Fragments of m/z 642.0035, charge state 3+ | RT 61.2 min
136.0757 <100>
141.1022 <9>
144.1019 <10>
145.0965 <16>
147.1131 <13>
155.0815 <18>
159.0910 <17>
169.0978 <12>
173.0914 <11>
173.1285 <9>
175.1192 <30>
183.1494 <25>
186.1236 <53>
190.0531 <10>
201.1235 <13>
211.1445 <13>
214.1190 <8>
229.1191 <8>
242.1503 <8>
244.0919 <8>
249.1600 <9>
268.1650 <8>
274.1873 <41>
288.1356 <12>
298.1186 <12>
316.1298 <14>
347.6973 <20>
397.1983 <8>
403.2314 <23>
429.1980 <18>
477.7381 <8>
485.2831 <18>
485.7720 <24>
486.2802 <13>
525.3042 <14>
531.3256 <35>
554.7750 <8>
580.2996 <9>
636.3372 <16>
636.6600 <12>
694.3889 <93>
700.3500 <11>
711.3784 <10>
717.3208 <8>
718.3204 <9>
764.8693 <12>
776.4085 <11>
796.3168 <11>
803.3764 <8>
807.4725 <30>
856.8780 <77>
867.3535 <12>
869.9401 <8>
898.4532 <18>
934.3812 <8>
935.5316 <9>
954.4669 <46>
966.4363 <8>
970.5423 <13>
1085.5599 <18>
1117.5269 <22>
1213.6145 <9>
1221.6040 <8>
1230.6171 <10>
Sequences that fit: {"KGPLEWQDYIYKEVR": 0.99}
Elemental formula: C90H134N22O25 | Calculated monoisotopic mass: 1922.9890 Da | Error: -0.2 ppm | Intensity explained: 69% | Bonds covered: 13 of 14 | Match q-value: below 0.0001 | Protein match: Gem-associated protein 6 (GEMIN6, Q8WXD5) | Residues: 7-21 | Residues the ladder does not order: P3-L4
Assignments: Imm-Y at 136.0757; internal GP at 155.0815; Imm-W at 159.0910; b2-NH3 at 169.0978; y1 at 175.1192; internal PL-CO at 183.1494; b2 at 186.1236; internal EV-CO at 201.1235; internal PL at 211.1445; internal EV at 229.1191; internal QD at 244.0919; internal GPL at 268.1650; y2 at 274.1873; internal EW-CO at 288.1356; internal EW-H2O at 298.1186; internal EW at 316.1298; y5^2+ at 347.6973; y3 at 403.2314; b8^2+ at 477.7381; y7^2+ at 485.7720; b5 at 525.3042; y4 at 531.3256; y13^3+ at 580.2996; y5 at 694.3889; y10^2+ at 700.3500; b6 at 711.3784; y11^2+ at 764.8693; y6 at 807.4725; y13^2+ at 869.9401; y14^2+ at 898.4532; b8 at 954.4669; y7 at 970.5423; y8 at 1085.5599; b9 at 1117.5269; y9 at 1213.6145; b10 at 1230.6171

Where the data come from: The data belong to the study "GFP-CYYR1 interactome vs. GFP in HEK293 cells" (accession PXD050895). Sample: Homo sapiens. Experimental condition: strain: HEK293; material: cell lysate; extract: GFP-Trap affinity pull-down. Peptides were generated by digestion with trypsin. MS2 spectra: HCD, acquired on Q Exactive HF-X.